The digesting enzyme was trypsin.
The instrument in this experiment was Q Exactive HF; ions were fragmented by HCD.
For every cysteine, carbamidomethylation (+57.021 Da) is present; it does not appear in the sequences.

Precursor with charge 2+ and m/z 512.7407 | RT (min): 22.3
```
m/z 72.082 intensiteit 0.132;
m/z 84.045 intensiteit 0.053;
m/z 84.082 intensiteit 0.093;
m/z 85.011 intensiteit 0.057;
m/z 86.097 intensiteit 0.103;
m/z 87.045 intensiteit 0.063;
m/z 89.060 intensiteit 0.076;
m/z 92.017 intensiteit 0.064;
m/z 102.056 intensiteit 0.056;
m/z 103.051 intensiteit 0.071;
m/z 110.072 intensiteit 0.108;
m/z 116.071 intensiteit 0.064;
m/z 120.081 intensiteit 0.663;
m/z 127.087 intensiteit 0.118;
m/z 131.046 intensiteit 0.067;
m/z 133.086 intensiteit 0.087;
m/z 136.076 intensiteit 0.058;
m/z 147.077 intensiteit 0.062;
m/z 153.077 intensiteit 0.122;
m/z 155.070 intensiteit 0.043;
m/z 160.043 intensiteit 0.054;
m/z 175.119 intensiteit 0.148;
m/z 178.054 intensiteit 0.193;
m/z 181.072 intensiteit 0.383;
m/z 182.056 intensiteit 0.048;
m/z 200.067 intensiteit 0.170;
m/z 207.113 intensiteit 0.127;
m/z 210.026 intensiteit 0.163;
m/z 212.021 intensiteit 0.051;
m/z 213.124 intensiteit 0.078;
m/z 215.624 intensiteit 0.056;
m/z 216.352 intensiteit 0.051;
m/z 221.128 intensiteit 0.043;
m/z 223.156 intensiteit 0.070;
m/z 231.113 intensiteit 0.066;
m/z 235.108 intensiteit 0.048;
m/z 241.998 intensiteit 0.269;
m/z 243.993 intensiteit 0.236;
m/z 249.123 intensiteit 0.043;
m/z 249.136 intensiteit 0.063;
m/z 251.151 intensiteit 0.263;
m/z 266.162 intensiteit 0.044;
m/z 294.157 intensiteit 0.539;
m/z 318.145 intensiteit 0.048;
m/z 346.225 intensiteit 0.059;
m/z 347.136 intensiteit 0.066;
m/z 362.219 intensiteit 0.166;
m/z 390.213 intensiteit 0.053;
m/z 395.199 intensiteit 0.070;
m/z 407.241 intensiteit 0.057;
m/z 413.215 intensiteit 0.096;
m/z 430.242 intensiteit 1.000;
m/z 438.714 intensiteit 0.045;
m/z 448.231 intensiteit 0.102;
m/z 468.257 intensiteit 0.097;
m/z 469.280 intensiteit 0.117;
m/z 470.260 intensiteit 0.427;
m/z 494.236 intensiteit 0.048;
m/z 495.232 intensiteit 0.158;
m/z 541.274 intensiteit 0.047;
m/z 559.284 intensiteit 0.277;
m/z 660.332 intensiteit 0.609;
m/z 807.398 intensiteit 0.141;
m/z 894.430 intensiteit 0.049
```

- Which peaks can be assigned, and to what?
  430.242 y4 | 120.081 F immonium | 660.332 y6 | 559.284 y5 | 200.067 b2-H2O | 175.119 y1 | 807.398 y7 | 207.113 y4-NH3^2 | 413.215 y4-NH3 | 103.051 a1 | 395.199 y7-H2O^2 | 131.046 b1 | 347.136 b3-H2O | 231.113 internal FT-H2O | 215.624 y4^2 | 102.056 E immonium | 84.045 E-H2O immonium | 894.430 y8 | 235.108 internal SF | 541.274 y5-H2O | 438.714 y8-H2O^2 | 221.128 internal FT-CO | 249.123 internal FT

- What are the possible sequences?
  (carb)-SSFTEPASR, probability 90%

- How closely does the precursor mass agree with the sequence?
  The m/z calculates to 512.7383, so the error is +4.6 ppm.

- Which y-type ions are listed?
  y1, y4, y5, y6, y7 and y8.

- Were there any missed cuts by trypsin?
  No, none.